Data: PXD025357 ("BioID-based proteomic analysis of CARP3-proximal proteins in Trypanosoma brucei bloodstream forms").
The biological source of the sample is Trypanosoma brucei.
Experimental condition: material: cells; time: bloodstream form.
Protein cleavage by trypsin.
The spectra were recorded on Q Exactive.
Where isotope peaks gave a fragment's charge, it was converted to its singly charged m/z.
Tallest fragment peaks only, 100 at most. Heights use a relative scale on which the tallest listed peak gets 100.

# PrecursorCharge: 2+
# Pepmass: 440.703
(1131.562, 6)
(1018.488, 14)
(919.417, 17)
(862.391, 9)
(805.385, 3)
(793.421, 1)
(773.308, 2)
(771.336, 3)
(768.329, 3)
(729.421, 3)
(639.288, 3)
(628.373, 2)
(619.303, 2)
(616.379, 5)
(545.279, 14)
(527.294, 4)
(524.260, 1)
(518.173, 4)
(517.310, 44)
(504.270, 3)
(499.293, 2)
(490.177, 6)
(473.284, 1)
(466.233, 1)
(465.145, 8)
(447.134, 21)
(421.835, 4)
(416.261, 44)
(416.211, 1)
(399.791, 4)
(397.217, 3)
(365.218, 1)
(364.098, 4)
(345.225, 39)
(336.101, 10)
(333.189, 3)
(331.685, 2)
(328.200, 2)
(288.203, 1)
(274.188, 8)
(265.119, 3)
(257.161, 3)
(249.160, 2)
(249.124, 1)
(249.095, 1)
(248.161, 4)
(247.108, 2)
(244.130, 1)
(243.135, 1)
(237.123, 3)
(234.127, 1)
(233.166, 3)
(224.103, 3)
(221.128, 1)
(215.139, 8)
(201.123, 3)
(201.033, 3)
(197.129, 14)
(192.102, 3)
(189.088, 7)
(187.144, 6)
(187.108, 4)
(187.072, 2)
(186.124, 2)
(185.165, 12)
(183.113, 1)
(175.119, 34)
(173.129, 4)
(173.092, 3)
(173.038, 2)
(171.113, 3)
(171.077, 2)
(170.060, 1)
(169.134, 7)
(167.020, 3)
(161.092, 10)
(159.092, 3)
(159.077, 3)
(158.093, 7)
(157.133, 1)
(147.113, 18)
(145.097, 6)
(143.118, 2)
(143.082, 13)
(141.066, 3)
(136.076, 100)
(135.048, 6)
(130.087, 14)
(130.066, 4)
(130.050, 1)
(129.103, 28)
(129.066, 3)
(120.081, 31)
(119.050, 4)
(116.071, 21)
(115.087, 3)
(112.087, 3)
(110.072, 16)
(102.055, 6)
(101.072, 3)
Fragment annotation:
m/z 175.12: y1 +R
m/z 274.19: y2 +V
m/z 345.23: y3 +A
m/z 416.26: y4 +A
m/z 517.31: y5 +T
m/z 201.03: b2 +C(pyrocam)G
m/z 364.10: b3 +Y
m/z 465.15: b4 +T
m/z 158.09: y1-NH3
m/z 257.16: y2-NH3
m/z 328.20: y3-NH3
m/z 331.69: y6-H2O(2+)
m/z 447.13: b4-H2O
m/z 518.17: b5-H2O
m/z 173.04: a2
m/z 336.10: a3
m/z 115.09: internal AA-CO
m/z 143.08: internal AA
m/z 143.12: internal AV-CO
m/z 145.10: internal TA-CO
m/z 171.11: internal AV
m/z 173.09: internal TA
m/z 237.12: internal YT-CO
m/z 244.13: internal TAA
m/z 247.11: internal YT-H2O
m/z 265.12: internal YT
m/z 112.09: immonium R-NH3
m/z 136.08: immonium Y
Ranked matches:
1. C(pyrocam)GYTAAVR (confidence 0.75)